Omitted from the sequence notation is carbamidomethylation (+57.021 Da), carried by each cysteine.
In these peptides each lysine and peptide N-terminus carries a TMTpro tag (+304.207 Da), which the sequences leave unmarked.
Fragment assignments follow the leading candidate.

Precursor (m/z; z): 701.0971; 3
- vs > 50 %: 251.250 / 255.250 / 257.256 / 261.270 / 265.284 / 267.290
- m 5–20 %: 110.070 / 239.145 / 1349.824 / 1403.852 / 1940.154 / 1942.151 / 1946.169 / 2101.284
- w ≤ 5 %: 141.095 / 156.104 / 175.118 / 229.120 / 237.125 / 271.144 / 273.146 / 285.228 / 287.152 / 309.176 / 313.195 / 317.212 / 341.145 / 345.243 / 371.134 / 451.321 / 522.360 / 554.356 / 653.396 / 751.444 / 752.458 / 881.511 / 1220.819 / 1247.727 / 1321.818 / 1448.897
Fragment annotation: y1+ +K = 451.321, y2+ +A = 522.360, y3+ +M = 653.396, y4+ +V = 752.458, y5+ +E = 881.511, b4++ = 554.356, b6+ +IE = 1349.824, b7+ +V = 1448.897, parent+ = 2101.284
Candidate peptides:
1. LKQEIEVMAK (very likely)
Elemental formula: C76[13C]21H168N16[15N]6O25S
Explained intensity: 7%
Protein: CAAX prenyl protease (Zmpste24, G3HCM4)
Species: Cricetulus griseus

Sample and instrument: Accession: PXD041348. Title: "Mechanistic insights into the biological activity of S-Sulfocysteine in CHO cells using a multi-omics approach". Sample source (organism): Cricetulus griseus. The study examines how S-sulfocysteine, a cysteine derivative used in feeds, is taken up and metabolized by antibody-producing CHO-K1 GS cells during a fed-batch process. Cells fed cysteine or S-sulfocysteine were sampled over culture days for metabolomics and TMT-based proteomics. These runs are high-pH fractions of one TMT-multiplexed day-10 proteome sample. Sample conditions: run type: fraction series; strain: CHO-K1 GS; material: cells; extract: tryptic peptides, high pH reversed-phase fraction; fraction: fraction 3. Digest: trypsin. The instrument used was timsTOF Pro.